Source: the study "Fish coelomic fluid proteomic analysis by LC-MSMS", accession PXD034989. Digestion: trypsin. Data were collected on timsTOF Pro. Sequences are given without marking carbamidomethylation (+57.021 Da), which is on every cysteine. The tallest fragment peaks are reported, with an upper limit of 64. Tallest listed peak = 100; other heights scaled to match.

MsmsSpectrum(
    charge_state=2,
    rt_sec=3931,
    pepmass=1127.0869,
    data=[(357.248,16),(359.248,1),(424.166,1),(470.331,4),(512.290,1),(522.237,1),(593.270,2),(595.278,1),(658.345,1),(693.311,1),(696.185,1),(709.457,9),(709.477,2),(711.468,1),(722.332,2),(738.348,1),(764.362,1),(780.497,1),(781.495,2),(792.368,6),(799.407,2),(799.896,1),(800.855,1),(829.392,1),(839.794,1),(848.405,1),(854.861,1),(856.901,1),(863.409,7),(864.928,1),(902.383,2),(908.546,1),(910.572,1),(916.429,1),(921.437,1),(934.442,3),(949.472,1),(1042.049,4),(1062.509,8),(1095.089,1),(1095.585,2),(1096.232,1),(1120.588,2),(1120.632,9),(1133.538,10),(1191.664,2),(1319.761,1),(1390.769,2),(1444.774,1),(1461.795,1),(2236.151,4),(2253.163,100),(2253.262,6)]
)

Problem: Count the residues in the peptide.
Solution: Residue count: 23.

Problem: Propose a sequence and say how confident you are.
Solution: VAFGM[+15.9949]AQAAAQAPDQAPAAIPLK
Confidence: 99%

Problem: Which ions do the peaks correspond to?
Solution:
ion	m/z
p	2253.163
y3	357.248
b12	1133.538
y7	709.457
y11	1120.632
b11	1062.509
b9	863.409
b8	792.368
y4	470.331
y21^2	1042.049
b10	934.442
y12	1191.664
b6	593.270
p-CH4SO^2 iso1	1095.585
y14	1390.769
b9-CH4SO	799.407
y15	1461.795
y8	780.497
y15-NH3	1444.774
b5	522.237
p-CH4SO^2	1095.089
y9	908.546
b10-H2O	916.429

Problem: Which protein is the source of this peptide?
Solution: Alpha-2-macroglobulin-like (A0A8C1LE88, Cyprinus carpio), residues 714 to 736 (shared; other genes: 12).

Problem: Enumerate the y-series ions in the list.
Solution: y3, y4, y7, y8, y9, y11, y12, y14, y15 and y21.

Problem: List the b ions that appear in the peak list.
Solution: b5, b6, b8, b9, b10, b11 and b12.